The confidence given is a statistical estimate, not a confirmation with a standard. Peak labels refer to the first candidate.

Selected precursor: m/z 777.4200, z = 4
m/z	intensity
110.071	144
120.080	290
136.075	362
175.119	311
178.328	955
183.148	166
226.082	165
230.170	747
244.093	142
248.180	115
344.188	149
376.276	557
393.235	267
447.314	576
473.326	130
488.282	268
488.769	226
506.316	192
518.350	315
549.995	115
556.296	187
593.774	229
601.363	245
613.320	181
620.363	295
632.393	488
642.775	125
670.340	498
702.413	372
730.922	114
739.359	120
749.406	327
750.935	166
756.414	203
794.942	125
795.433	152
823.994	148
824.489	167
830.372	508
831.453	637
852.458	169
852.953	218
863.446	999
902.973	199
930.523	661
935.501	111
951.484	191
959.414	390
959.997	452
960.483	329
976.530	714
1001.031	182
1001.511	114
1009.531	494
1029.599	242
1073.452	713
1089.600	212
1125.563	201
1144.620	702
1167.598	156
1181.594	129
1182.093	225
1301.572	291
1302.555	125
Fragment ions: Y immonium = 136.075 | tag ion = 230.170 | y1 = 376.276 | b1 = 393.235 | y2 = 447.314 | b2 = 506.316 | y3 = 518.350 | b3 = 620.363 | y4 = 632.393 | b4 = 749.406 | y12++ = 794.942 | y13++ = 852.458 | y13++ isotope = 852.953 | b5 = 863.446 | y14++ = 902.973 | y15-NH3++ = 951.484 | y15++ = 959.997 | b6 = 976.530 | y16-NH3++ = 1001.031 | y16++ = 1009.531 | b7 = 1089.600 | b18++ = 1181.594 | b18++ isotope = 1182.093
Ranking:
1. (+229.16)-YINENLIVNTDELGRDC(+57.02)LINAAK(+229.16) - 0.99
Calculated monoisotopic mass: 3105.6534 Da
From protein: T-complex protein 1 subunit alpha (TCP1, P17987)
Position in protein: 131-153
Measured neutral mass: 3105.651 Da

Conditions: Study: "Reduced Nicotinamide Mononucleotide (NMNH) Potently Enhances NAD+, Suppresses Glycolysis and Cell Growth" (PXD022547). The analysed material came from Homo sapiens. Proteins extracted in 8 M urea, reduced, alkylated, trypsin digested 14 h, TMT sixplex labelled, pooled, desalted, HPLC fractionated; nano-LC-MS/MS on Orbitrap Fusion Lumos in data-dependent acquisition. The sample: material: cultured cells. Protease for the digest: trypsin. For these measurements the instrument was Orbitrap Fusion Lumos and fragmentation was done by HCD.